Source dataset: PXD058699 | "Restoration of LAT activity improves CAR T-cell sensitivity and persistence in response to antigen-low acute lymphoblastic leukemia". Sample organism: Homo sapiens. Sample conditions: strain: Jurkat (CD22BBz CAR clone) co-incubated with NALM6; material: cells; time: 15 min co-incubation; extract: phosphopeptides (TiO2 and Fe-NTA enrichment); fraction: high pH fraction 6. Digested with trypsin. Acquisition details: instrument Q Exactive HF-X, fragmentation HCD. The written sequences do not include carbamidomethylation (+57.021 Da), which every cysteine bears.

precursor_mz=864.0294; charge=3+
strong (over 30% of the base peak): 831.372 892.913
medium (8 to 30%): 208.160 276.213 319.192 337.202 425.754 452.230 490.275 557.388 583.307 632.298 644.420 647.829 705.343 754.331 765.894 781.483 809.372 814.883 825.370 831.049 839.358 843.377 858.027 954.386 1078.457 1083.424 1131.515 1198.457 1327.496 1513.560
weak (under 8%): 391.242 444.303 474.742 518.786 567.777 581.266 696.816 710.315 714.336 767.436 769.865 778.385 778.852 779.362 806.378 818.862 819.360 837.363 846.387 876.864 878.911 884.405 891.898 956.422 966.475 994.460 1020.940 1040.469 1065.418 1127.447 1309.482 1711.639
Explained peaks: 208.160 [y2]; 276.213 [b2]; 319.192 [y3-H2O]; 337.202 [y3]; 391.242 [b7++]; 425.754 [b8-H3PO4++]; 444.303 [b4]; 452.230 [y4]; 474.742 [b8++]; 490.275 [b9-H3PO4++]; 518.786 [b10-H3PO4++]; 557.388 [b5]; 567.777 [b10++]; 581.266 [y5]; 583.307 [b11-H3PO4++]; 632.298 [b11++]; 644.420 [b6]; 647.829 [b12-H3PO4++]; 696.816 [b12++]; 705.343 [b13-H3PO4++]; 710.315 [y6]; 754.331 [b13++]; 769.865 [b14-H3PO4++]; 781.483 [b7]; 831.372 [precursor-H3PO4+++]; 839.358 [y7]; 858.027 [precursor-H2O+++]; 891.898 [b16-H3PO4++]; 954.386 [y8]; 956.422 [b17-H3PO4++]; 1020.940 [b18-H3PO4++]; 1065.418 [y9-H2O]; 1078.457 [b19-H3PO4++]; 1083.424 [y9]; 1127.447 [b19++]; 1198.457 [y10]; 1309.482 [y11-H2O]; 1327.496 [y11]; 1513.560 [y13]; 1711.639 [y15-H3PO4]
Interpretation: R[Label:13C(6)]LPALSHS[Phospho]EGEEDEDEEEDEGK[Label:2H(4)]
Reliability: 0.99
Other candidates: none
PTMs: a heavy SILAC label on R1, phosphorylation on S8 and a SILAC label on K22; Chemical formula: C94[13C]6H151[2H]4N28O50P; Theoretical neutral mass: 2589.0637 Da; Species: Homo sapiens; Observed mass: 2589.066 Da; Stretches of unproven order: R1-L2, P3-A4, G21-K22